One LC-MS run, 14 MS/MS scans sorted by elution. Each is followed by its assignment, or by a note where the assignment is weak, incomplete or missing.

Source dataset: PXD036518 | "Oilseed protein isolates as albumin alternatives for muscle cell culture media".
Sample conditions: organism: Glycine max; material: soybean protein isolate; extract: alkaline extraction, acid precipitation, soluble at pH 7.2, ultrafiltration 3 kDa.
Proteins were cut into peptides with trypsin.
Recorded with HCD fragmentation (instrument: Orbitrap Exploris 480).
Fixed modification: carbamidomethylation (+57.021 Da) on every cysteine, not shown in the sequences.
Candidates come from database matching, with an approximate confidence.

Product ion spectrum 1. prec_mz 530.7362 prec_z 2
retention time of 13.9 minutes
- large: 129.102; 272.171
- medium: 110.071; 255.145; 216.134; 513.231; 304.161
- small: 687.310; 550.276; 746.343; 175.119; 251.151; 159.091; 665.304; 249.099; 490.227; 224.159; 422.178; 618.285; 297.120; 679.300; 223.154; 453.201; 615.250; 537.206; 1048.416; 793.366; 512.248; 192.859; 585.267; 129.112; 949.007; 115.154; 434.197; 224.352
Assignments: y(1) (175.119) | y(2) (304.161) | y(4) (490.227) | y(5) (618.285) | y(6) (746.343) | b(3)-H2O (297.120)
Assignment: EGQQQGEER
ID confidence: high, 90%
Mods: none | Elemental formula: C40H65N15O19 | Matched intensity: 12% | Backbone bonds with an ion: 5 of 8

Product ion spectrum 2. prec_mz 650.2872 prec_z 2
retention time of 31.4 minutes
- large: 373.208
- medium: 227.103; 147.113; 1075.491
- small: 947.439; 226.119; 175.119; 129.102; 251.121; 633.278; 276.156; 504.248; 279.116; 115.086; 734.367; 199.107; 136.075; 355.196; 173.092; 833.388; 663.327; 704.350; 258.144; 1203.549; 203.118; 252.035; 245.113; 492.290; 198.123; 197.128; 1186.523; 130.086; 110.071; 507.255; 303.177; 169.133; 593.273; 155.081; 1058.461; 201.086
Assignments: y(1) (147.113) | y(6) (663.327) | y(7) (734.367) | b(2) (201.086) | y(1)-H2O (129.102) | y(1)-NH3 (130.086) | y(2)-NH3 (258.144) | a(2) (173.092) | immonium Y (136.075)
Assignment: EASDYASETAQK
ID confidence: high, 85%
Other candidates: something unlisted (very low, 15%)
Mods: none | Elemental formula: C53H82N14O24 | Matched intensity: 15% | Backbone bonds with an ion: 4 of 11

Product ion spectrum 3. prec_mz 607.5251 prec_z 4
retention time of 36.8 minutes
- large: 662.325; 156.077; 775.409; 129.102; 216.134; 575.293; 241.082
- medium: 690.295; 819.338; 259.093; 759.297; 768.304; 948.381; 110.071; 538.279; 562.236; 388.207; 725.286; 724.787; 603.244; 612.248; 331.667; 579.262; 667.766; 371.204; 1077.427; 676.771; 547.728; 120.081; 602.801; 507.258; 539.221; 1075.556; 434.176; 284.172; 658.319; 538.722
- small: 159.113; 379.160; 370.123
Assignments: y(1) (156.077) | y(2) (284.172) | y(3) (371.204) | y(5) (575.293) | y(6) (662.325) | y(6)²⁺ (331.667) | y(7) (775.409) | y(7)²⁺ (388.207) | y(11) (1075.556) | y(11)²⁺ (538.279) | y(12)²⁺ (602.801) | b(5) (579.262) | b(9)²⁺ (547.728) | b(10)²⁺ (612.248) | b(11)²⁺ (676.771) | y(13)-H2O²⁺ (658.319) | b(4)-NH3 (434.176) | b(5)-NH3 (562.236) | b(6)-NH3 (690.295) | b(7)-NH3 (819.338) | b(8)-NH3 (948.381) | b(9)-NH3 (1077.427) | b(9)-H2O²⁺ (538.722) | b(10)-H2O²⁺ (603.244) | b(11)-H2O²⁺ (667.766) | b(13)-H2O²⁺ (724.787) | b(13)-NH3²⁺ (725.286) | b(14)-H2O²⁺ (768.304) | SK internal (216.134) | EE-H2O internal (241.082) | EE internal (259.093) | SGFS internal (379.160) | immonium H (110.071) | immonium F (120.081) | b(9)-H2O²⁺+i (539.221)
Assignment: QGQHQQEEEEEGGSVLSGFSKH
ID confidence: high, 90%
Mods: none | Elemental formula: C100H151N31O40 | Matched intensity: 89% | Backbone bonds with an ion: 10 of 21

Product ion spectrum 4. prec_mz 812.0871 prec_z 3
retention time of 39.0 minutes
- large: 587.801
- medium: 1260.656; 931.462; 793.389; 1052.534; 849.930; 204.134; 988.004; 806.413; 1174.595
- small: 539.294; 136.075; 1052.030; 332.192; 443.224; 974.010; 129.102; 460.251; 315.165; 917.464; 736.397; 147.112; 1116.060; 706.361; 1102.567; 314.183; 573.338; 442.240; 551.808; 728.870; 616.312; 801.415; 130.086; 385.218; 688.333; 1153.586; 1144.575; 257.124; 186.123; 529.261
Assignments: y(1) (147.112) | y(2) (204.134) | y(3) (332.192) | y(4) (460.251) | y(5) (573.338) | y(6) (736.397) | y(11) (1260.656) | b(10) (1174.595) | b(10)²⁺ (587.801) | b(11)²⁺ (616.312) | b(13)²⁺ (728.870) | b(14)²⁺ (793.389) | b(15)²⁺ (849.930) | b(16)²⁺ (931.462) | b(17)²⁺ (988.004) | b(18)²⁺ (1052.030) | b(19)²⁺ (1116.060) | b(20)²⁺ (1144.575) | y(1)-H2O (129.102) | y(1)-NH3 (130.086) | y(2)-H2O (186.123) | y(3)-H2O (314.183) | y(3)-NH3 (315.165) | y(4)-H2O (442.240) | y(4)-NH3 (443.224) | precursor-NH3³⁺ (806.413) | QQ internal (257.124) | immonium Y (136.075) | b(18)²⁺+i (1052.534)
Assignment: NALRRPSYTN[+0.9840]GPQEIYIQQGK
ID confidence: high, 90%
Mods: deamidation on N10 | Elemental formula: C106H168N32O34 | Matched intensity: 87% | Backbone bonds with an ion: 10 of 20

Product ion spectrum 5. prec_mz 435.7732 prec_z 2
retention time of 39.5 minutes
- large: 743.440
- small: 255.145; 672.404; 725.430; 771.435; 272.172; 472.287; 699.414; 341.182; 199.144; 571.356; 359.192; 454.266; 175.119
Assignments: y(1) (175.119) | y(2) (272.172) | y(4) (472.287) | y(6) (672.404) | b(2) (199.144) | y(2)-NH3 (255.145)
Assignment: VVSLSIPR
ID confidence: high, 85%
Other candidates: something unlisted (very low, 15%)
Mods: none | Elemental formula: C39H71N11O11 | Matched intensity: 16% | Backbone bonds with an ion: 4 of 7

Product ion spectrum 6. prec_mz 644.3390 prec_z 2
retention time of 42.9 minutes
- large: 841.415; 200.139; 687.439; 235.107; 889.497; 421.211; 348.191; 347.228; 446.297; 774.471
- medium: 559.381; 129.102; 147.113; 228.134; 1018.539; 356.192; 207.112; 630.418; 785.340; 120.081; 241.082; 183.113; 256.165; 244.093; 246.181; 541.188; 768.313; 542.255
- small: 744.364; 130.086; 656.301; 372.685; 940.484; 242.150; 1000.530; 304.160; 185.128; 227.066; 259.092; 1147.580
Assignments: y(6) (744.364) | y(6)²⁺ (372.685) | y(7) (841.415) | y(7)²⁺ (421.211) | y(8) (940.484) | b(2) (235.107) | b(3) (348.191) | a(2) (207.112) | immonium F (120.081)
Assignment: SFLVPPQESQR
ID confidence: moderate, 70%
Other candidates: something unlisted (very low, 30%)

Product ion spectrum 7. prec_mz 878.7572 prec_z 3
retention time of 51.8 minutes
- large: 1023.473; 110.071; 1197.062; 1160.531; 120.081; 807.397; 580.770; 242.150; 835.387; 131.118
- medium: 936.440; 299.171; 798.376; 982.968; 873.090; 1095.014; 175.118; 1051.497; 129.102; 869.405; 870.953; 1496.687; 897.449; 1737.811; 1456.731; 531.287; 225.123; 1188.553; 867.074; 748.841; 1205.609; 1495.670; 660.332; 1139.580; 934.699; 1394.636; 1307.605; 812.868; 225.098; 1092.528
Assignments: y(1) (175.118) | y(4) (531.287) | y(5) (660.332) | y(6) (807.397) | y(7) (936.440) | y(8) (1023.473) | y(9) (1160.531) | y(9)²⁺ (580.770) | y(10) (1307.605) | y(11) (1394.636) | y(12) (1495.670) | y(13)²⁺ (812.868) | y(14) (1737.811) | y(14)²⁺ (869.405) | y(16)²⁺ (982.968) | y(17)²⁺ (1051.497) | y(18)²⁺ (1095.014) | y(20)²⁺ (1197.062) | y(20)³⁺ (798.376) | b(2) (242.150) | b(3) (299.171) | b(8) (897.449) | b(10) (1139.580) | y(20)-NH3²⁺ (1188.553) | b(2)-NH3 (225.123) | b(13)-H2O (1456.731) | SH internal (225.098) | immonium H (110.071) | immonium F (120.081)
Assignment: LQGFSHNILETSFHSEFEEINR
ID confidence: very high, 99%
Mods: none | Elemental formula: C117H172N32O38 | Matched intensity: 79% | Backbone bonds with an ion: 17 of 21

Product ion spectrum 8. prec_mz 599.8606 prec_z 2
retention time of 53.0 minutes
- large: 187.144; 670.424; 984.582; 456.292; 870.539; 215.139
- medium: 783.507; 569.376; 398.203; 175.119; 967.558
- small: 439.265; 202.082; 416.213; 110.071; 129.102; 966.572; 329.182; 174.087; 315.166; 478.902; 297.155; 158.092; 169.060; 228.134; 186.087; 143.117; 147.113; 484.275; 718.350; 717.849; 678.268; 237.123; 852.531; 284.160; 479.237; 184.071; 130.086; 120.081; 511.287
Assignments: y(1) (175.119) | y(4) (456.292) | y(5) (569.376) | y(6) (670.424) | y(7) (783.507) | y(8) (870.539) | y(9) (984.582) | b(2) (215.139) | b(3) (329.182) | b(4) (416.213) | y(1)-NH3 (158.092) | y(4)-NH3 (439.265) | y(8)-H2O (852.531) | y(9)-H2O (966.572) | y(9)-NH3 (967.558) | b(4)-H2O (398.203) | b(5)-H2O (511.287) | a(2) (187.144) | NS-CO internal (174.087) | NS-H2O internal (184.071) | NS internal (202.082) | LN internal (228.134) | LNS-H2O internal (297.155) | LNS internal (315.166)
Assignment: TLNSLTLPALR
ID confidence: very high, 99%
Mods: none | Elemental formula: C53H95N15O16 | Matched intensity: 88% | Backbone bonds with an ion: 7 of 10

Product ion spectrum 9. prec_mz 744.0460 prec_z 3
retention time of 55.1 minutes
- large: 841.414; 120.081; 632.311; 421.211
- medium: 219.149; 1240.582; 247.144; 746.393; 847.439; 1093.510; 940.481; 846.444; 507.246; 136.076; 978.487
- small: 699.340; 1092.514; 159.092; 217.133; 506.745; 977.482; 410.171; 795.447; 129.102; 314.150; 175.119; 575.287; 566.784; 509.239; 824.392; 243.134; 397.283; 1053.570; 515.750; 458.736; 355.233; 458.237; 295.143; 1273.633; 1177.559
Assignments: y(1) (175.119) | y(7) (841.414) | y(7)²⁺ (421.211) | y(8) (940.481) | y(9) (1053.570) | b(6) (699.340) | b(9)²⁺ (515.750) | b(10) (1177.559) | y(7)-NH3 (824.392) | b(9)-H2O²⁺ (506.745) | b(15)-H2O²⁺ (847.439) | immonium F (120.081)
Assignment: QVKNNN[+0.9840]PFSFLVPPQESQR
ID confidence: very low, 30%
Other candidates: QVKN[+0.9840]NNPFSFLVPPQESQR (very low, 25%); QVKNN[+0.9840]NPFSFLVPPQESQR (very low, 25%); Q[+0.9840]VKNNNPFSFLVPPQESQR (very low, 10%)

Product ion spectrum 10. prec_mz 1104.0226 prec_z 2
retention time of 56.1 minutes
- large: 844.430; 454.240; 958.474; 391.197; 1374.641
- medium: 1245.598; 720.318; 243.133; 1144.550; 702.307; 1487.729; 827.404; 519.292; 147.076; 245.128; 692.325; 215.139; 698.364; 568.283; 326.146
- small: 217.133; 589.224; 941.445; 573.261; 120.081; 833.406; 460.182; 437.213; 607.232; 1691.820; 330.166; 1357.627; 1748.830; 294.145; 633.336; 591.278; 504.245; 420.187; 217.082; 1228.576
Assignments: y(1) (147.076) | y(2) (294.145) | y(3) (391.197) | y(4) (519.292) | y(5) (633.336) | y(7) (844.430) | y(8) (958.474) | y(9) (1144.550) | y(10) (1245.598) | y(11) (1374.641) | y(12) (1487.729) | y(14) (1691.820) | y(15) (1748.830) | b(2) (243.133) | b(3) (330.166) | b(7) (720.318) | b(8) (833.406) | y(7)-NH3 (827.404) | y(8)-NH3 (941.445) | y(10)-NH3 (1228.576) | y(11)-NH3 (1357.627) | b(7)-H2O (702.307) | a(2) (215.139) | a(7) (692.325) | ES internal (217.082) | PF-CO internal (217.133) | PF internal (245.128) | NPN internal (326.146) | PNNK internal (454.240) | PNNKPF internal (698.364) | immonium F (120.081)
Assignment: IESEGGFIETWNPNNKPFQ
ID confidence: very high, 99%
Mods: none | Elemental formula: C100H143N25O32 | Matched intensity: 89% | Backbone bonds with an ion: 15 of 18

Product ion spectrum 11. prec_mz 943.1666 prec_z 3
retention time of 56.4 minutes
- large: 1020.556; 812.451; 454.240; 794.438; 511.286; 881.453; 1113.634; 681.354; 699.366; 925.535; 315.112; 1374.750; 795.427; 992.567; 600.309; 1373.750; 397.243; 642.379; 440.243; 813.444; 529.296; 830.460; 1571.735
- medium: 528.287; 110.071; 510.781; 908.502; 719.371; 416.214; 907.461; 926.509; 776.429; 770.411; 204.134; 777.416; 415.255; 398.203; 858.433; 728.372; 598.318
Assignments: y(2) (204.134) | y(10) (1113.634) | y(12) (1373.750) | b(5) (600.309) | b(7) (770.411) | b(8)²⁺ (454.240) | b(9) (1020.556) | b(9)²⁺ (510.781) | a(9) (992.567) | immonium H (110.071) | y(12)+i (1374.750)
Assignment: TLNRN[+0.9840]GLHLPSYSPYPQMIIVVQ[+0.9840]GK
ID confidence: low, 45%
Other candidates: TLNRN[+0.9840]GLHLPSYSPYPQ[+0.9840]MIIVVQGK (very low, 35%); something unlisted (very low, 20%)

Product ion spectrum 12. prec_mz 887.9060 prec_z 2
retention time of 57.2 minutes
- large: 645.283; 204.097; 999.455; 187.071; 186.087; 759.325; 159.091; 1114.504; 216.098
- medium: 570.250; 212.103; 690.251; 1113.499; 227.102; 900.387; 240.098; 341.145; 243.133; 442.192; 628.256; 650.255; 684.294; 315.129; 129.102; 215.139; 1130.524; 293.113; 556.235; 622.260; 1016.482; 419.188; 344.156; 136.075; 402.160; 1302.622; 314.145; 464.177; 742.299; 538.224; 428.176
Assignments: y(2) (204.097) | y(4) (419.188) | y(6) (645.283) | y(7) (759.325) | b(2) (293.113) | b(4) (464.177) | b(5) (650.255) | b(9) (1016.482) | b(10) (1130.524) | y(2)-H2O (186.087) | y(2)-NH3 (187.071) | y(3)-H2O (314.145) | y(3)-NH3 (315.129) | y(4)-NH3 (402.160) | y(6)-NH3 (628.256) | y(7)-NH3 (742.299) | b(6)-NH3 (690.251) | b(8)-NH3 (900.387) | b(9)-NH3 (999.455) | b(10)-NH3 (1113.499) | a(5) (622.260) | NP internal (212.103) | SQ internal (216.098) | PE internal (227.102) | NPE internal (341.145) | SQQ internal (344.156) | NPES internal (428.176) | PESQ internal (442.192) | PESQQ internal (570.250) | immonium Y (136.075) | immonium W (159.091) | b(10)-NH3+i (1114.504)
Assignment: YEGNWGPLVNPESQQG
ID confidence: high, 90%
Mods: none | Elemental formula: C78H111N21O27 | Matched intensity: 85% | Backbone bonds with an ion: 7 of 15

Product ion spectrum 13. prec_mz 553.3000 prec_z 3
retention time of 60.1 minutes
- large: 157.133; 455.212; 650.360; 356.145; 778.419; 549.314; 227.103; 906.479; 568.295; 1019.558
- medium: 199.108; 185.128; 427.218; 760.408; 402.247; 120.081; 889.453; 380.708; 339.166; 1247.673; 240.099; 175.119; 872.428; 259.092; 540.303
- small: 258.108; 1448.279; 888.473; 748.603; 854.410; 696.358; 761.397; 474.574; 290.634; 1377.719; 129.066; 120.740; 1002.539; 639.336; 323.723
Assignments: y(1) (175.119) | y(3) (402.247) | y(4) (549.314) | y(5) (650.360) | y(6) (778.419) | y(7) (906.479) | y(8) (1019.558) | y(10) (1247.673) | b(2) (185.128) | b(6) (639.336) | y(6)-H2O (760.408) | y(6)-NH3 (761.397) | y(6)-H2O²⁺ (380.708) | y(7)-H2O (888.473) | y(7)-NH3 (889.453) | y(8)-NH3 (1002.539) | a(2) (157.133) | PE-CO internal (199.108) | PE internal (227.103) | EE internal (259.092) | PEE internal (356.145) | PEEV internal (455.212) | PEEVI internal (568.295) | PEEVIQ internal (696.358) | immonium F (120.081)
Assignment: ALPEEVIQQTFNLR
ID confidence: very high, 99%
Mods: none | Elemental formula: C74H120N20O23 | Matched intensity: 84% | Backbone bonds with an ion: 9 of 13

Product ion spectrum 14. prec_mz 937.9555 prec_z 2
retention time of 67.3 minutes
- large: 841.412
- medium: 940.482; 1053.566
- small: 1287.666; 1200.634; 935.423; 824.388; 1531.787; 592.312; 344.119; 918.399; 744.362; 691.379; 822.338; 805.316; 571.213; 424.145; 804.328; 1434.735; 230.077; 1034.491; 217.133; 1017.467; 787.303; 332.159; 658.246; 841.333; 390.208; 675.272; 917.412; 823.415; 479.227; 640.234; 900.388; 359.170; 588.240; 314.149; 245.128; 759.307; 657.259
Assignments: y(3) (390.208) | y(6) (744.362) | y(7) (841.412) | y(8) (940.482) | y(9) (1053.566) | y(10) (1200.634) | y(11) (1287.666) | y(12) (1434.735) | y(13) (1531.787) | y(14)²⁺ (823.415) | b(2) (230.077) | b(3) (344.119) | b(5) (588.240) | b(6) (675.272) | b(7) (822.338) | b(8) (935.423) | b(9) (1034.491) | y(7)-NH3 (824.388) | y(10)-NH3²⁺ (592.312) | b(4)-NH3 (424.145) | b(5)-NH3 (571.213) | b(6)-H2O (657.259) | b(6)-NH3 (658.246) | b(7)-H2O (804.328) | b(7)-NH3 (805.316) | b(8)-H2O (917.412) | b(8)-NH3 (918.399) | b(9)-NH3 (1017.467) | PF-CO internal (217.133) | PF internal (245.128) | PFS-H2O internal (314.149) | PFS internal (332.159) | NPF internal (359.170) | PFSF internal (479.227) | PFSFLV internal (691.379)
Assignment: NN[+0.9840]NPFSFLVPPQESQR
ID confidence: high, 95%
Mods: deamidation on N2 | Elemental formula: C83H123N23O27 | Matched intensity: 97% | Backbone bonds with an ion: 10 of 15